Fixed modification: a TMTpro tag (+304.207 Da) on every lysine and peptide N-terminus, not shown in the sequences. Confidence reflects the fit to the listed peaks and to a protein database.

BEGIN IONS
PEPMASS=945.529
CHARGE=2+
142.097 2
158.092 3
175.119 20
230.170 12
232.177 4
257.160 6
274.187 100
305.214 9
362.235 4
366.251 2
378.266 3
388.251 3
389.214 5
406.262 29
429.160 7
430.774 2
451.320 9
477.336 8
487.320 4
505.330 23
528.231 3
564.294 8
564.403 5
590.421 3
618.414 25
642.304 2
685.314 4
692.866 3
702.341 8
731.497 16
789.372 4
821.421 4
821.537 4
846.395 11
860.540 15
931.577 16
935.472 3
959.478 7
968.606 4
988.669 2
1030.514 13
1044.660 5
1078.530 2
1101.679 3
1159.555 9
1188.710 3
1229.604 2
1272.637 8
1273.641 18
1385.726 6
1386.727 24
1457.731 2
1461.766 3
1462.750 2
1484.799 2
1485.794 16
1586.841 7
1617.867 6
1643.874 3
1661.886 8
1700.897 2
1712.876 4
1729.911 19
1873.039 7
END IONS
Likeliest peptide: TVLLEALGSPSEDVR (0.99)
Theoretical neutral mass: 1889.0430 Da | Intensity explained: 66% | Cleavages seen: 12 of 14 | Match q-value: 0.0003 | Protein match: Cullin-associated NEDD8-dissociated protein 2 (Cand2, Q6ZQ73) | Location: 863-877 | Observed mass: 1889.043 Da | Order not shown by the fragments: P10-E12
Identified fragments: [(158.092, "y_1-NH3"), (175.119, "y_1"), (257.160, "y_2-NH3"), (274.187, "y_2"), (305.214, "cleaved tag"), (378.266, "a_1"), (389.214, "y_3"), (406.262, "b_1"), (429.160, "int. PSED"), (477.336, "a_2"), (487.320, "b_2-H2O"), (505.330, "b_2"), (528.231, "int. PSEDV"), (590.421, "a_3"), (618.414, "b_3"), (685.314, "y_6-NH3"), (702.341, "y_6"), (731.497, "b_4"), (789.372, "y_7"), (846.395, "y_8"), (860.540, "b_5"), (931.577, "b_6"), (959.478, "y_9"), (1030.514, "y_10"), (1044.660, "b_7"), (1101.679, "b_8"), (1159.555, "y_11"), (1188.710, "b_9"), (1272.637, "y_12"), (1385.726, "y_13"), (1484.799, "y_14")]

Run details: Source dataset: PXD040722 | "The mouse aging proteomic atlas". The origin of the sample is Mus musculus. Sample details: strain: C57BL/6J; genotype: wild type; mixed in run: ages 6, 15, 24 and 30 months. Proteins were subjected to digestion with trypsin. Instrument | Orbitrap Fusion Lumos.